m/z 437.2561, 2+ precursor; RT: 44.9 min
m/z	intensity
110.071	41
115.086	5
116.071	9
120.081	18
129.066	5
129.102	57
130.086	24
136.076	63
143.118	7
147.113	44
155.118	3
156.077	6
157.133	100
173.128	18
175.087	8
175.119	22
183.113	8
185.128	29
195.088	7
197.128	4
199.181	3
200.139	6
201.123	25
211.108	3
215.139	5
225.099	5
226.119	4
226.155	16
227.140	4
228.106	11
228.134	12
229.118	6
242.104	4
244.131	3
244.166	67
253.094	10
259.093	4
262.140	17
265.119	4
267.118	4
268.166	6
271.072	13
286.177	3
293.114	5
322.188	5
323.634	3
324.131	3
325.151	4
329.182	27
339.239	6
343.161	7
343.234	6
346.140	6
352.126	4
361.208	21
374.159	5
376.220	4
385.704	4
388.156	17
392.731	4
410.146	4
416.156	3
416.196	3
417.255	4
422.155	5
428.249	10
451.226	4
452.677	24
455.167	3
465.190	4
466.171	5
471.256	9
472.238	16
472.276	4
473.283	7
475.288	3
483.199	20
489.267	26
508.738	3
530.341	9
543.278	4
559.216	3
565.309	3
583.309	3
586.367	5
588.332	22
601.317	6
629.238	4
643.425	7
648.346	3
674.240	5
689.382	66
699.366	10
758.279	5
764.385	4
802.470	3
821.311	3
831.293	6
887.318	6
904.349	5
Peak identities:
| m/z | ion |
|---|---|
| 129.102 | y1-H2O+ |
| 130.086 | y1-NH3+ |
| 147.113 | y1+ |
| 157.133 | a2+ |
| 185.128 | b2+ |
| 244.131 | y2-H2O+ |
| 262.140 | y2+ |
| 268.166 | b3-H2O+ |
| 286.177 | b3+ |
| 329.182 | int TVQ |
| 343.161 | int QVD |
| 361.208 | y3+ |
| 392.731 | y7-H2O++ |
| 428.249 | precursor-H2O++ |
| 471.256 | y4-H2O+ |
| 472.238 | y4-NH3+ |
| 489.267 | y4+ |
| 588.332 | y5+ |
| 689.382 | y6+ |
| 802.470 | y7+ |
Possible sequences:
  ALTVQVDK (confidence 99%)
Formula: C38H68N10O13; Explained intensity: 42%; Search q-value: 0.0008; Order not fixed by the main ion series: none

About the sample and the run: enzyme=trypsin. Peptides were fragmented with HCD and the spectra were recorded on Orbitrap Exploris 480.